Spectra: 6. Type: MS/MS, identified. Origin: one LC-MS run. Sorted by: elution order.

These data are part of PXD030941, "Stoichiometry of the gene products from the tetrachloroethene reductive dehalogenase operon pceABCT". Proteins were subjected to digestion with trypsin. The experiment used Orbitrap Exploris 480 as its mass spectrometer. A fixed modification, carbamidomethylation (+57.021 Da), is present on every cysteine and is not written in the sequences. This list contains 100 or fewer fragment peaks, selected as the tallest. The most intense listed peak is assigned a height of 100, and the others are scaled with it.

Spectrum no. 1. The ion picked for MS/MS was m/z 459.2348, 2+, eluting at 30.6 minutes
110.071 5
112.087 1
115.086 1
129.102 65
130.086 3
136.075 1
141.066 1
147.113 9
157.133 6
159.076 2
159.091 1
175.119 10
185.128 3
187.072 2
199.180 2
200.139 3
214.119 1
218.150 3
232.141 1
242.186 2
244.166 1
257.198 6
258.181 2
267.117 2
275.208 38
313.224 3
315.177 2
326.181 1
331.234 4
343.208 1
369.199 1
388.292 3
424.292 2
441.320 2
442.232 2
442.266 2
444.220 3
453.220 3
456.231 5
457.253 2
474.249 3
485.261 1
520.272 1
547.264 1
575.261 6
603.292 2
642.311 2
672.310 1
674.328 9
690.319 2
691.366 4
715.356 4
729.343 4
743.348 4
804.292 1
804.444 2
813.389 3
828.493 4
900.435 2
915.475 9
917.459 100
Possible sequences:
1. SRAEMPAR - probable
Share of listed intensity explained: 40% | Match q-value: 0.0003
Annotated peaks: {"precursor": 917.459, "y1": 175.119, "y6": 674.328, "b5": 575.261, "a7": 715.356, "b7": 743.348, "y4": 474.249, "b4": 444.220, "y5": 603.292, "b3": 315.177, "y3-NH3": 326.181, "imm R-NH3": 112.087, "y3": 343.208, "b6": 672.310, "a5": 547.264}

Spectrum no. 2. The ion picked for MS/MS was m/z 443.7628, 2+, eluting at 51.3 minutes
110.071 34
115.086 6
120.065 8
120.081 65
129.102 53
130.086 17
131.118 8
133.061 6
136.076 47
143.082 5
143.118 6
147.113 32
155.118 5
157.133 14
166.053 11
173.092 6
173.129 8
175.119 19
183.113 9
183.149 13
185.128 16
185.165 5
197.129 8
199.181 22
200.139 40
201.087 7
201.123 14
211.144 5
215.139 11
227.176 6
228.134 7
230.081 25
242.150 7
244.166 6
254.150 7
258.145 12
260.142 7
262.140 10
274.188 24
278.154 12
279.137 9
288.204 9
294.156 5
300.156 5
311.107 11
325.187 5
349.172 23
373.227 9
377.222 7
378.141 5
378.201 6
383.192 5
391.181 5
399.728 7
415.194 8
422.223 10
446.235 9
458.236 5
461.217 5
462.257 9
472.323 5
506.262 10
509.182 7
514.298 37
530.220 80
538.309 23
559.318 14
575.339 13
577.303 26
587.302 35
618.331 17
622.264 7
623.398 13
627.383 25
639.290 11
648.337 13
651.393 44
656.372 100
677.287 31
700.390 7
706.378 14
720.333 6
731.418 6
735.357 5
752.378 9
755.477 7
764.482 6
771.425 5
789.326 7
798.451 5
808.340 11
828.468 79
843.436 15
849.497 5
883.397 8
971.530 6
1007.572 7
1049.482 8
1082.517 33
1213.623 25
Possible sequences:
1. MKIPELR - probable
Share of listed intensity explained: 7% | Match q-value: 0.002
Annotated peaks: {"y4": 514.298, "y5": 627.383, "y1": 175.119, "y2": 288.204, "b3": 373.227, "b2": 260.142, "y6": 755.477}
Likely also present: REEDFAAEVMK, charge 3, m/z 442.21; its peaks: y1 147.113, y2 278.154, y3 377.222, b3 415.194, y4 506.262, b4 530.220, y5 577.303, y6 648.337, b5 677.287

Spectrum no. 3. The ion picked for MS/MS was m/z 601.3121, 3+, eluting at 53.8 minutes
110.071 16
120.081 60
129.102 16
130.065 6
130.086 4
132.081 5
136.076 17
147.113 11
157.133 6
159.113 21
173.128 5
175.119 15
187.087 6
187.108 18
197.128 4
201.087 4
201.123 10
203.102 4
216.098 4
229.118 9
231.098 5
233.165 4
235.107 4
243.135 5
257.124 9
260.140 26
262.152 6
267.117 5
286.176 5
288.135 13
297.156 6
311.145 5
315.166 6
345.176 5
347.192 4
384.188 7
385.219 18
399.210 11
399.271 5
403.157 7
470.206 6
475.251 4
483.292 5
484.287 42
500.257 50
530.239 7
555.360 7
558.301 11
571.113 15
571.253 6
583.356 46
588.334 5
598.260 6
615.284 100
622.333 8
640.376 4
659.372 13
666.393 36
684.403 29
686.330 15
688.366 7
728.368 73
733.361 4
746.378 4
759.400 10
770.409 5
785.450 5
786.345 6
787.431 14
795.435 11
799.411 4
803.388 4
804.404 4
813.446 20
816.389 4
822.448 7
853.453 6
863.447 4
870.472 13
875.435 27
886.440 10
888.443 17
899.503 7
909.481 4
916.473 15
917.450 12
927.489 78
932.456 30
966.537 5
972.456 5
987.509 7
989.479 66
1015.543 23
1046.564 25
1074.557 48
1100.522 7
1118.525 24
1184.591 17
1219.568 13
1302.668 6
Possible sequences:
1. RLDVVTEGGFIDTHSR - secure
Share of listed intensity explained: 63% | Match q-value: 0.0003
Annotated peaks: {"y5": 615.284, "b9": 927.489, "y6": 728.368, "y9": 989.479, "imm F": 120.081, "y4": 500.257, "b10": 1074.557, "b5": 583.356, "b4": 484.287, "b6-H2O": 666.393, "y8": 932.456, "b6": 684.403, "y7": 875.435, "a10": 1046.564, "y10": 1118.525, "b7": 813.446, "b3": 385.219, "imm H": 110.071, "y1": 175.119, "y11": 1219.568, "b8": 870.472, "b7-H2O": 795.435, "y3": 399.210, "internal VT": 201.123, "internal LD": 229.118, "a5": 555.360, "b12": 1302.668, "y5-NH3": 598.260, "y2": 262.152, "internal TE": 231.098, "a7": 785.450, "y9-NH3": 972.456, "internal VT-CO": 173.128, "internal TE-CO": 203.102, "b9-H2O": 909.481}

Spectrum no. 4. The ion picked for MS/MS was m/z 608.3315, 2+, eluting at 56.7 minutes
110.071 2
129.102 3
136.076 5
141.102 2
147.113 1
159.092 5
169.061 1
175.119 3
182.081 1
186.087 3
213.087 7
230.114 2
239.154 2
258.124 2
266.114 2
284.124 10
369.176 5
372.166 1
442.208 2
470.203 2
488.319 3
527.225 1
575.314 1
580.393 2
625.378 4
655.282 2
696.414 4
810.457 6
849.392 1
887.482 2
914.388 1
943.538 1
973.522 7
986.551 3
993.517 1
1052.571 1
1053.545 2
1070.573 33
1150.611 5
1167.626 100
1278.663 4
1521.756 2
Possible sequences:
1. TQVNLAELAEK - probable
Share of listed intensity explained: 7% | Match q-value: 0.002
Annotated peaks: {"b2-NH3": 213.087, "y9": 986.551, "y1-H2O": 129.102, "y8": 887.482, "b2": 230.114, "y1": 147.113}
Likely also present: DPAWGQPPYNAHTVLR, charge 3, m/z 607.97; its peaks: y1 175.119, b3 284.124, b4 470.203, y4 488.319, b5 527.225, y5 625.378, b6 655.282, y6 696.414, y7 810.457, b8 849.392, y8 973.522, y9 1070.573, y10 1167.626

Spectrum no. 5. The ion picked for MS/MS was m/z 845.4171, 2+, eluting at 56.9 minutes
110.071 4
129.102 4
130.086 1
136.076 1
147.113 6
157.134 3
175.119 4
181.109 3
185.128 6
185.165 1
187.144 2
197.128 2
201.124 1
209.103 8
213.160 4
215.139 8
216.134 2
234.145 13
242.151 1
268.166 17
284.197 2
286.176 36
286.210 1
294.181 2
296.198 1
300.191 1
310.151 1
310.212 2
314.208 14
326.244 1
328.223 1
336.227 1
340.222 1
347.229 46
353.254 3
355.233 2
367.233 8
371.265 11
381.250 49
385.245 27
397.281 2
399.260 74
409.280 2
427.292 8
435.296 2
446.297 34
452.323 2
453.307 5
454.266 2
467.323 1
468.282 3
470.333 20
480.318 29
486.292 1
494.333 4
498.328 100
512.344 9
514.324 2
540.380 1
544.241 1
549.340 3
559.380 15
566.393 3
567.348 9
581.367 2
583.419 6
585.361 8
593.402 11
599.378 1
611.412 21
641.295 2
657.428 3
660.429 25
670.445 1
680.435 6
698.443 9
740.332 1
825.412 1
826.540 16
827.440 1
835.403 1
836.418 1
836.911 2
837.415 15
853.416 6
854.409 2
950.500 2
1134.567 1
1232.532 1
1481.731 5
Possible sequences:
1. HATGTSNAIPVSEMFK - probable
Share of listed intensity explained: 8% | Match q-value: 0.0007
Annotated peaks: {"y7": 837.415, "b2": 209.103, "b9": 853.416, "y1": 147.113, "y14": 1481.731, "y1-H2O": 129.102, "imm H": 110.071, "a2": 181.109, "y8": 950.500, "precursor-NH3++": 836.911, "y5": 641.295, "y2": 294.181, "b8": 740.332, "b9-H2O": 835.403, "precursor-H2O++": 836.418, "y1-NH3": 130.086, "b3": 310.151}

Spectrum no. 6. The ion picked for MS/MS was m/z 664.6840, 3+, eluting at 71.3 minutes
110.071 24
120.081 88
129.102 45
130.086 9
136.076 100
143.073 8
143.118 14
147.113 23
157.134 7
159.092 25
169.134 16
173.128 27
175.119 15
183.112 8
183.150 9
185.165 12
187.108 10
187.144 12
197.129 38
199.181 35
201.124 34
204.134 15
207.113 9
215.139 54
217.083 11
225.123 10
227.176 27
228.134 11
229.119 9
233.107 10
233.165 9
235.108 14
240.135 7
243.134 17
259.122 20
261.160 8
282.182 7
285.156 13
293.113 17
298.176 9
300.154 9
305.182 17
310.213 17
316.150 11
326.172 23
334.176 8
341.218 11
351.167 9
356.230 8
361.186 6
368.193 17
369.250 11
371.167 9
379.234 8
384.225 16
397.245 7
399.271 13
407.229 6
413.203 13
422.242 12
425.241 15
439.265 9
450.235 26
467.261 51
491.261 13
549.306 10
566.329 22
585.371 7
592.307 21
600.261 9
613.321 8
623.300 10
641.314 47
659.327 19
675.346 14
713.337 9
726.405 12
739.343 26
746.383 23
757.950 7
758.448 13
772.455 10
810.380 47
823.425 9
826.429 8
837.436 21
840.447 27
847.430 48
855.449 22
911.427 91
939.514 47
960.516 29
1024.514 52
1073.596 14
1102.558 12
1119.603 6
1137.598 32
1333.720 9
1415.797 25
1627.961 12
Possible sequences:
1. ELTVDTPVIITAM[+15.9949]TWTGK - secure
Share of listed intensity explained: 43% | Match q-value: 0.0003
Annotated peaks: {"y8": 911.427, "a2": 215.139, "y9": 1024.514, "y8-CH4SO": 847.430, "y7": 810.380, "b6-H2O": 641.314, "y1-H2O": 129.102, "y10": 1137.598, "y9-CH4SO": 960.516, "y6": 739.343, "imm W": 159.092, "y1": 147.113, "b3-H2O": 326.172, "y7-CH4SO": 746.383, "b8": 855.449, "b8-H2O": 837.436, "y5": 592.307, "b6": 659.327, "b2": 243.134, "internal PVI": 310.213, "y3": 305.182, "b4-H2O": 425.241, "y2": 204.134, "y10-CH4SO": 1073.596, "y6-CH4SO": 675.346, "y4": 491.261, "internal VDTP": 413.203, "internal TVD": 316.150, "b2-H2O": 225.123, "y2-NH3": 187.108, "y12": 1333.720, "y1-NH3": 130.086, "internal TPV": 298.176}